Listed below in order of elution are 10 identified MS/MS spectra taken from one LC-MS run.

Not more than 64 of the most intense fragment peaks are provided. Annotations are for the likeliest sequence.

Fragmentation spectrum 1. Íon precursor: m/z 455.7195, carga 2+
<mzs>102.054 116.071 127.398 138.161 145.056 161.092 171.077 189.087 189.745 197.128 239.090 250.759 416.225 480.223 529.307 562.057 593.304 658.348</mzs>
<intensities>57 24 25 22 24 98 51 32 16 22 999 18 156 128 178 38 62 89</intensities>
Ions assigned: y4 480.223; y5 +I 593.304; b2 +TS 189.087; y4-CH4SO 416.225; y5-CH4SO 529.307; y6-CH4SO 658.348; b2-H2O 171.077; a2 161.092; imm. E 102.054
Candidate: TSEIGTM(ox)R, 0.90
Monoisotopic mass: 909.4226 Da
Cleavages seen: 3 of 7

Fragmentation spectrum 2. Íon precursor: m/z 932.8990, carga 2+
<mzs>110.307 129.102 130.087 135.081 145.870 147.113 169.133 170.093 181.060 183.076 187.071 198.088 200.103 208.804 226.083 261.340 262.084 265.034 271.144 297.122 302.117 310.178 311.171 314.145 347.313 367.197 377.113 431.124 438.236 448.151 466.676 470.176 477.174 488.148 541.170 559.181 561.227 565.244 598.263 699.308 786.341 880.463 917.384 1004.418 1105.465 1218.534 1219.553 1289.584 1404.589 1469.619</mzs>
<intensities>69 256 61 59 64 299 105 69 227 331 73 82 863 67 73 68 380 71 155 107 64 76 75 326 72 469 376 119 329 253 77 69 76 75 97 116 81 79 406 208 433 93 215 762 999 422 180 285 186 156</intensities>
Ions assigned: y1 +K 147.113; y2 +Y 310.178; y3 +G 367.197; y4 +A 438.236; y5 +C(cam) 598.263; y6 +T 699.308; y7 +S 786.341; y8 +M 917.384; y9 +S 1004.418; y10 +T 1105.465; y11 +L 1218.534; y12 +A 1289.584; b2 +AQ 200.103; b3 +N 314.145; y1-H2O 129.102; y1-NH3 130.087; b2-NH3 183.076; b3-NH3 297.122; b5-NH3 559.181; DA internal 187.071; NM(ox) internal 262.084; NM(ox)D internal 377.113; NM(ox)DA internal 448.151
Candidate: AQNM(ox)DALTSMSTC(cam)AGYK, 0.99
Monoisotopic mass: 1863.7801 Da
Cleavages seen: 14 of 16
Protein: proton-translocating NAD(P)(+) transhydrogenase (TPE_1738, S5ZNP3)

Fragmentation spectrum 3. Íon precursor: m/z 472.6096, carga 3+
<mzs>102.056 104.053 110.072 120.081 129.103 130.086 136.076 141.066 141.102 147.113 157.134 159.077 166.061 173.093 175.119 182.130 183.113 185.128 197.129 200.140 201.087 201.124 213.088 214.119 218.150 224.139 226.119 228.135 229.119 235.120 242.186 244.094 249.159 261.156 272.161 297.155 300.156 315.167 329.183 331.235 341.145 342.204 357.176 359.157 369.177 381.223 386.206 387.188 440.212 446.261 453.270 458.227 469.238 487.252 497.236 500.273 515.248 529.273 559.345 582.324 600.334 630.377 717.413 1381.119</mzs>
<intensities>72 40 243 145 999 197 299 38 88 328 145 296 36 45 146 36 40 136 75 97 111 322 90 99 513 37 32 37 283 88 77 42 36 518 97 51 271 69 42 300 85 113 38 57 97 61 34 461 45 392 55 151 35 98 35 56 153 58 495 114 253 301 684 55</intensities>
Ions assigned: y1 +K 147.113; y2 +A 218.150; y3 +I 331.235; y4 +D 446.261; y5 +L 559.345; y6 +A 630.377; y7 +S 717.413; b2 +IK 242.186; b5²⁺ +AET 272.161; b6 +G 600.334; y1-H2O 129.103; y1-NH3 130.086; y2-H2O 200.140; y2-NH3 201.124; b6-H2O 582.324; ALD internal 300.156; GVSA internal 315.167; KAE internal 329.183; LDI internal 342.204; AETG internal 359.157; ETGV internal 387.188; imm. E 102.056
Candidate: IKAETGVSALDIAK, 0.99
Monoisotopic mass: 1414.8031 Da
Cleavages seen: 10 of 13
Protein: Probable glycine dehydrogenase (decarboxylating) subunit 2 (gcvP2, S6A4C1)

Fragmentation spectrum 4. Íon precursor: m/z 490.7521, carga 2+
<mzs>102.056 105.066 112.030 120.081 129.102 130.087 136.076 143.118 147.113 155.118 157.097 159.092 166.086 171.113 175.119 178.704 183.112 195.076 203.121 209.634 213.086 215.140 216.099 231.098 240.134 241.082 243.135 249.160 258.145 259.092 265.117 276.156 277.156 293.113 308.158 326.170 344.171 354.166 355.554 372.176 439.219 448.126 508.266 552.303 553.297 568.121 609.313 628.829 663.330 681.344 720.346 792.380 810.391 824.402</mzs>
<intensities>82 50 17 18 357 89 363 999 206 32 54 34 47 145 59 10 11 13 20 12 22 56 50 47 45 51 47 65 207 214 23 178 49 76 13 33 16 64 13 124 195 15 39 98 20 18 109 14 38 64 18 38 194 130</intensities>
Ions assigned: y1 +K 147.113; y2 +E 276.156; y3 +Y 439.219; y4 +L 552.303; y5 +E 681.344; y6 +E 810.391; b2 +GL 171.113; y1-H2O 129.102; y1-NH3 130.087; y2-H2O 258.145; y5-H2O 663.330; y6-H2O 792.380; a2 143.118; LE-CO internal 215.140; EE-CO internal 231.098; EE-H2O internal 241.082; LE internal 243.135; LY-CO internal 249.160; EE internal 259.092; YE-CO internal 265.117; LY internal 277.156; YE internal 293.113; LEE-H2O internal 354.166; LEE internal 372.176; imm. E 102.056; imm. Y 136.076
Candidate: GLEELYEK, 0.99
Monoisotopic mass: 979.4862 Da
Cleavages seen: 6 of 7
Protein: Glutathione peroxidase (TPE_0857, S5ZYX8)

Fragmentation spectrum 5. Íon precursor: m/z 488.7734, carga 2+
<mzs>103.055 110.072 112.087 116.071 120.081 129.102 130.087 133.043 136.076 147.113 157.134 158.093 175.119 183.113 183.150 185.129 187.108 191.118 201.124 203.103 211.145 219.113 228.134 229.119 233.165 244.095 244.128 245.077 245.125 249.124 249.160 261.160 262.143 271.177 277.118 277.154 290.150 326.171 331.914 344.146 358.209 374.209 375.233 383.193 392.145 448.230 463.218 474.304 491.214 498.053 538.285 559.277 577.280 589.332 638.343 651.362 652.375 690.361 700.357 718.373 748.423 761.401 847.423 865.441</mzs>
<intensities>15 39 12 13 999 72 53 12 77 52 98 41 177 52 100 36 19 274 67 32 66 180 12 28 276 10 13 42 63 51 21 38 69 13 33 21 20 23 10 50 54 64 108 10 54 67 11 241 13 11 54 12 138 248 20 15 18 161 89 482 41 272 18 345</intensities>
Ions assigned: y1 +K 147.113; y2 +D 262.143; y4 +YL 538.285; y5 +L 651.362; y6 +P 748.423; b2 +ID 229.119; b3 +P 326.171; y1-H2O 129.102; y1-NH3 130.087; y2-H2O 244.128; a2 201.124; imm. Y 136.076
Candidate: IDPLYLDK, 0.90
Monoisotopic mass: 975.5277 Da
Cleavages seen: 5 of 7

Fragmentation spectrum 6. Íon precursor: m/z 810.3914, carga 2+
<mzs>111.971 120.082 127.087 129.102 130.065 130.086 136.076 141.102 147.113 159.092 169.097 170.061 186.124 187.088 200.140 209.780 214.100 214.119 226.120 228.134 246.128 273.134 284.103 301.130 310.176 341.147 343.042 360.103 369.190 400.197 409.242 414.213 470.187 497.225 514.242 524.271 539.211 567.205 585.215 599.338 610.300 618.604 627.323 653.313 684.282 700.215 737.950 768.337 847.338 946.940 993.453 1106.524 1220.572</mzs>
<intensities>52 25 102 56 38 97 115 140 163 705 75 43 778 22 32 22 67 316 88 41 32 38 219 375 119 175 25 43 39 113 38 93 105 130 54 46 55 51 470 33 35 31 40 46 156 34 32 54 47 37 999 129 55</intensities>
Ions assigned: y1 +K 147.113; y2 +Y 310.176; y3 +V 409.242; y4 +D 524.271; y5 +E 653.313; y6 +D 768.337; y8 +PQ 993.453; y8²⁺ 497.225; y9 +L 1106.524; y10 +N 1220.572; b2 +NV 214.119; b3 +W 400.197; b4 +N 514.242; b5 +L 627.323; y1-H2O 129.102; y1-NH3 130.086; b5-NH3 610.300; a2 186.124; NL-CO internal 200.140; PQ internal 226.120; NL internal 228.134; WN-CO internal 273.134; WN internal 301.130; PQD internal 341.147; DED internal 360.103; WNL internal 414.213; PQDE internal 470.187; PQDED internal 585.215; PQDEDV internal 684.282; imm. Y 136.076; imm. W 159.092
Candidate: NVWNLPQDEDVYK, 0.99
Monoisotopic mass: 1618.7627 Da
Cleavages seen: 10 of 12
Protein: Iron-containing alcohol dehydrogenase (TPE_1963, S5ZP92)

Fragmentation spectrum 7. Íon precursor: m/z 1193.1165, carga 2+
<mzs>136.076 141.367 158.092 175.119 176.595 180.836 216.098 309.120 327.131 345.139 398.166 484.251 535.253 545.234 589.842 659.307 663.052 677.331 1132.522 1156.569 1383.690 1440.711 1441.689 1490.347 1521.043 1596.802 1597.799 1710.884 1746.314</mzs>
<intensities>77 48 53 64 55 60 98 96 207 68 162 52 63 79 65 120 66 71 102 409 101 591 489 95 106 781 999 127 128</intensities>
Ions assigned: y1 +R 175.119; y11 1156.569; y13 +NL 1383.690; y14 +G 1440.711; y16 +GV 1596.802; b3 +ENT 345.139; y1-NH3 158.092; b3-H2O 327.131; b4-H2O 398.166; b5-H2O 545.234; b6-NH3 659.307; a2 216.098; imm. Y 136.076; y16 M+1 1597.799
Candidate: ENTAFLIGVGNLGTALSGYQGFR, 0.90
Monoisotopic mass: 2384.2125 Da
Cleavages seen: 6 of 22
Protein: Redox-sensing transcriptional repressor Rex (rex, S6A4E3)

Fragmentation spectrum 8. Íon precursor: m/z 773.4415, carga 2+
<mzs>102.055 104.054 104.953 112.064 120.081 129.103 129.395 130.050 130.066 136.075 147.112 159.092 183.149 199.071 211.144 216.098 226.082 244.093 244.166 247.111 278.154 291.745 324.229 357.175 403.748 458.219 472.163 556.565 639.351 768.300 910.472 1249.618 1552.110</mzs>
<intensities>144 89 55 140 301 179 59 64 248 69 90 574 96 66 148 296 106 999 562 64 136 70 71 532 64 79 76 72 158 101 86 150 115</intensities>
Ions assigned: y1 +K 147.112; y2 +M 278.154; y5 +TFI 639.351; b2 +NE 244.093; b3 +I 357.175; y1-H2O 129.103; b2-H2O 226.082; a2 216.098; PL-CO internal 183.149; PL internal 211.144; PLI internal 324.229; imm. E 102.055; imm. M 104.054; imm. F 120.081
Candidate: NEILNPLITFIMK, 0.90
Monoisotopic mass: 1544.8636 Da
Cleavages seen: 5 of 12
Protein: Uncharacterized protein (TPE_0156, S5ZJE0)

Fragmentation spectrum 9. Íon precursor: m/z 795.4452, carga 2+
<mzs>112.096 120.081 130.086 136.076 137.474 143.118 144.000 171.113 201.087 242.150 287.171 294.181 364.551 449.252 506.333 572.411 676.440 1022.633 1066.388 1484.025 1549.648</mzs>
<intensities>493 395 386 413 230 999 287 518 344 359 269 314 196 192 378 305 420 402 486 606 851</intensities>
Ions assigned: y2 +FK 294.181; y4 +VL 506.333; y6 +GI 676.440; b2 +GL 171.113; b3 +A 242.150; y1-NH3 130.086; a2 143.118; AE internal 201.087; imm. F 120.081
Candidate: GLAETLEEAGIVLFK, 0.90
Monoisotopic mass: 1588.8712 Da
Cleavages seen: 5 of 14
Protein: Uncharacterized protein (TPE_0513, S6A808)

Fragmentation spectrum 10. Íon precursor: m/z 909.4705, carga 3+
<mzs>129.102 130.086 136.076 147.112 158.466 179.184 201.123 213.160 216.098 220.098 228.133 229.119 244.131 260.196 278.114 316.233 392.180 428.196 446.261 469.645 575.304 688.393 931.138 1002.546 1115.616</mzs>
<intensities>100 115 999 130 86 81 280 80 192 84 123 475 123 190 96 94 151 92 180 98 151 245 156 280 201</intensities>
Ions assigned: y1 +K 147.112; y2 +I 260.196; y4 +GE 446.261; y5 +E 575.304; y6 +L 688.393; y9 +SQV 1002.546; y10 +L 1115.616; b2 +VE 229.119; b3 +Y 392.180; y1-H2O 129.102; y1-NH3 130.086; a2 201.123; VL internal 213.160; SQ internal 216.098; IN internal 228.133; YN internal 278.114; imm. Y 136.076
Candidate: VEYINPFSEAAYNILSQVLEGEIK, 0.90
Monoisotopic mass: 2725.3851 Da
Cleavages seen: 9 of 23
Protein: Chemotaxis protein CheX (cheX, S5ZTX7)

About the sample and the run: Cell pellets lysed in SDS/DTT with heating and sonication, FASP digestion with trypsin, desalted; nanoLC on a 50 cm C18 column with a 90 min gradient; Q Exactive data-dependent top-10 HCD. Conditions of this sample: organism: Treponema pedis; material: cell pellet. Digestion protease: trypsin. Run on Q Exactive.